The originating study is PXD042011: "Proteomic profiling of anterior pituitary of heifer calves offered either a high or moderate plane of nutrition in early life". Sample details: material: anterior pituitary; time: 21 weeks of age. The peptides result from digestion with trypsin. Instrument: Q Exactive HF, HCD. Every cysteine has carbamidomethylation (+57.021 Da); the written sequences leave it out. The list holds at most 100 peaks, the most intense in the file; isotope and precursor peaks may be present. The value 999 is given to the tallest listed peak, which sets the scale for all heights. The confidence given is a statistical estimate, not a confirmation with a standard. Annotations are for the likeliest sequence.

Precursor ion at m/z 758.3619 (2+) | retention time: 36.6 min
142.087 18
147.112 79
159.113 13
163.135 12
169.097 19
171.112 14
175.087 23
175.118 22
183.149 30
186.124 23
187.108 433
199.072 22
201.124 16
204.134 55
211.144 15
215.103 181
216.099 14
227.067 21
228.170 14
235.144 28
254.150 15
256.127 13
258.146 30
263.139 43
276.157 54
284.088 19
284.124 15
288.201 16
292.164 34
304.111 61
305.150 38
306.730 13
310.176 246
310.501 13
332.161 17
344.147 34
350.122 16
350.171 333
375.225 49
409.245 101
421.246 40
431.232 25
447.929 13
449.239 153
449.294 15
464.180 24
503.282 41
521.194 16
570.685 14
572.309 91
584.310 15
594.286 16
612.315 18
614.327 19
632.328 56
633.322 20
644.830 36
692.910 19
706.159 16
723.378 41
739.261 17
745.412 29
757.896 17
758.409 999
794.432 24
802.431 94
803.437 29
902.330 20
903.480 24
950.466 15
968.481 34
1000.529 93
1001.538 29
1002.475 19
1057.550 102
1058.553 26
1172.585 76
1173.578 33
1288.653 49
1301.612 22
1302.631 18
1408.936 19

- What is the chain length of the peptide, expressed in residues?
  Residue count: 14.

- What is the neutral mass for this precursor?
  1514.709 Da [(m/z − 1.00728) × 2].

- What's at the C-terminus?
  Residue: lysine (K).

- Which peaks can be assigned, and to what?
  147.11 → y_1 +K
276.16 → y_2 +E
375.23 → y_3 +V
503.28 → y_4 +Q
632.33 → y_5 +E
745.41 → y_6 +L
802.43 → y_7 +G
903.48 → y_8 +T
1000.53 → y_9 +P
1057.55 → y_10 +G
1172.59 → y_11 +D
1301.61 → y_12 +E
215.10 → b_2 +DV
344.15 → b_3 +E
258.15 → y_2-H2O
614.33 → y_5-H2O
187.11 → a_2
803.44 → y_7 isotope
1001.54 → y_9 isotope
1058.55 → y_10 isotope

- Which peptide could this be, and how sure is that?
  DVEDGPTGLEQVEK
Conf.: very high

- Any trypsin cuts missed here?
  There are none.